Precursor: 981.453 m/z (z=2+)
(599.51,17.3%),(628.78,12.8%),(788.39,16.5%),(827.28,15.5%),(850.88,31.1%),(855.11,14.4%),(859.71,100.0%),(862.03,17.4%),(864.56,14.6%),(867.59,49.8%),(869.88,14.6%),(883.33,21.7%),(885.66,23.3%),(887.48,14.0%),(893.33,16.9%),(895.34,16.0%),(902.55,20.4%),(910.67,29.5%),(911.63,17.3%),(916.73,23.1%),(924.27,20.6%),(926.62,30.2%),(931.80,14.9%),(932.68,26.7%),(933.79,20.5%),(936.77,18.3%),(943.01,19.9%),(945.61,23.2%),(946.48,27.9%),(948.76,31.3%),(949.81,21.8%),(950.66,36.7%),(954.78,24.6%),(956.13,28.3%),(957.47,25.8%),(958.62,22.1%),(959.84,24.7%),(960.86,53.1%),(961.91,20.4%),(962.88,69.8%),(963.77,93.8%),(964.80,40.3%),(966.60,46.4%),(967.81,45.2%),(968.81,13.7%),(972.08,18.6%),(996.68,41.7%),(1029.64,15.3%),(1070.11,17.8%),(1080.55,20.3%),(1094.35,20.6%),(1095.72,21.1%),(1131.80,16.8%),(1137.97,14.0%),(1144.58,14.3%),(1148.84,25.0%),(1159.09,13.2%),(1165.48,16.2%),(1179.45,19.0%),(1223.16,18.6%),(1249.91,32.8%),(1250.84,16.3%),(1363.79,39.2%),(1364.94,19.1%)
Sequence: EDPSGLGGPGVEPYVM[+15.9949]DAR [very likely]
Molecular formula: C83H128N22O31S
Monoisotopic mass: 1960.8837 Da
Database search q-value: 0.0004
Fragment ions:
(599.51,17.3%) "b6+",(628.78,12.8%) "none",(788.39,16.5%) "none",(827.28,15.5%) "none",(850.88,31.1%) "none",(855.11,14.4%) "none",(859.71,100.0%) "y17++",(862.03,17.4%) "none",(864.56,14.6%) "none",(867.59,49.8%) "y7+ or b10+",(869.88,14.6%) "none",(883.33,21.7%) "none",(885.66,23.3%) "none",(887.48,14.0%) "none",(893.33,16.9%) "none",(895.34,16.0%) "none",(902.55,20.4%) "none",(910.67,29.5%) "none",(911.63,17.3%) "none",(916.73,23.1%) "none",(924.27,20.6%) "none",(926.62,30.2%) "none",(931.80,14.9%) "none",(932.68,26.7%) "none",(933.79,20.5%) "none",(936.77,18.3%) "none",(943.01,19.9%) "none",(945.61,23.2%) "none",(946.48,27.9%) "none",(948.76,31.3%) "none",(949.81,21.8%) "none",(950.66,36.7%) "none",(954.78,24.6%) "none",(956.13,28.3%) "none",(957.47,25.8%) "none",(958.62,22.1%) "none",(959.84,24.7%) "none",(960.86,53.1%) "none",(961.91,20.4%) "none",(962.88,69.8%) "none",(963.77,93.8%) "none",(964.80,40.3%) "none",(966.60,46.4%) "b11+",(967.81,45.2%) "none",(968.81,13.7%) "none",(972.08,18.6%) "none",(996.68,41.7%) "y8+",(1029.64,15.3%) "none",(1070.11,17.8%) "none",(1080.55,20.3%) "none",(1094.35,20.6%) "none",(1095.72,21.1%) "y9+",(1131.80,16.8%) "none",(1137.97,14.0%) "none",(1144.58,14.3%) "none",(1148.84,25.0%) "none",(1159.09,13.2%) "none",(1165.48,16.2%) "none",(1179.45,19.0%) "none",(1223.16,18.6%) "none",(1249.91,32.8%) "y11+",(1250.84,16.3%) "y11+ isotope",(1363.79,39.2%) "y13+",(1364.94,19.1%) "y13+ isotope"

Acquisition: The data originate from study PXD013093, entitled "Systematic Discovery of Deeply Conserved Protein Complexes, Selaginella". Sample from Selaginella moellendorffii. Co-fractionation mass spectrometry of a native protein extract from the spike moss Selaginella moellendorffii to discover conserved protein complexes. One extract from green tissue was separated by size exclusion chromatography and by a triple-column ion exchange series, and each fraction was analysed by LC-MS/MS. The enzyme used for digestion was trypsin. Instrument used: Orbitrap Fusion Lumos. Expect fragment mass errors of up to 0.5 m/z.